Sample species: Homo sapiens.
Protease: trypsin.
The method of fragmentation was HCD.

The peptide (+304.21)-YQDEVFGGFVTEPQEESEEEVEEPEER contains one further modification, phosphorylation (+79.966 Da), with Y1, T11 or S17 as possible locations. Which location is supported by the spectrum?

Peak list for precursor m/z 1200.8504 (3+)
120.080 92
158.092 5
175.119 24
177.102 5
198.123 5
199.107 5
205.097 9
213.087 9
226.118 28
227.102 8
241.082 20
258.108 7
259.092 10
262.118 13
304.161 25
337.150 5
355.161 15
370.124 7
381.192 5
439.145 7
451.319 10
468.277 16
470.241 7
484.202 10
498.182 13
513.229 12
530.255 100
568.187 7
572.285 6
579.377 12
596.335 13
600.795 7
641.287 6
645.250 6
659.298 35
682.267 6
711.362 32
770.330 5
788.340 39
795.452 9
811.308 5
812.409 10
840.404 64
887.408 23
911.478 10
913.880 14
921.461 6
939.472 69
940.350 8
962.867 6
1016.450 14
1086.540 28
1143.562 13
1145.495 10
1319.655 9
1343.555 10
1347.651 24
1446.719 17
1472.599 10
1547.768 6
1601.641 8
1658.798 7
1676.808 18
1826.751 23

Position of the modification: S17. Written out: (+304.21)-YQDEVFGGFVTEPQEES(+79.97)EEEVEEPEER. Localization to S17 is in line with y15++ at 962.867, b11 at 1547.768 and b12 at 1676.808; localization to T11 is not. On the basis of b3 at 711.362, b4 at 840.404 and b5 at 939.472, the site that fits is S17, not Y1.

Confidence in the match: 0.99
Fragment annotation: F immonium 120.08; y1-NH3 158.09; y1 175.12; int. FG-CO 177.10; int. PQ-CO 198.12; int. EP-CO 199.11; int. FG 205.10; int. PQ 226.12; int. EP 227.10; int. EE-H2O 241.08; int. QE 258.11; int. EE 259.09; int. FGG 262.12; y2 304.16; int. EPQ-H2O 337.15; int. EPQ 355.16; b1 468.28; int. EPQE 484.20; y4-NH3 513.23; y4 530.26; b2 596.34; y5-H2O 641.29; y5 659.30; b3 711.36; y6-H2O 770.33; y6 788.34; a4 812.41; b4 840.40; y7 887.41; a5 911.48; y15-H3PO4++ 913.88; b5-H2O 921.46; b5 939.47; y15++ 962.87; y8 1016.45; b6 1086.54; b7 1143.56; y9 1145.50; a9 1319.66; y11-H3PO4 1343.56; b9 1347.65; b10 1446.72; y12-H3PO4 1472.60; b11 1547.77; y13-H3PO4 1601.64; b12-H2O 1658.80; b12 1676.81; y15-H3PO4 1826.75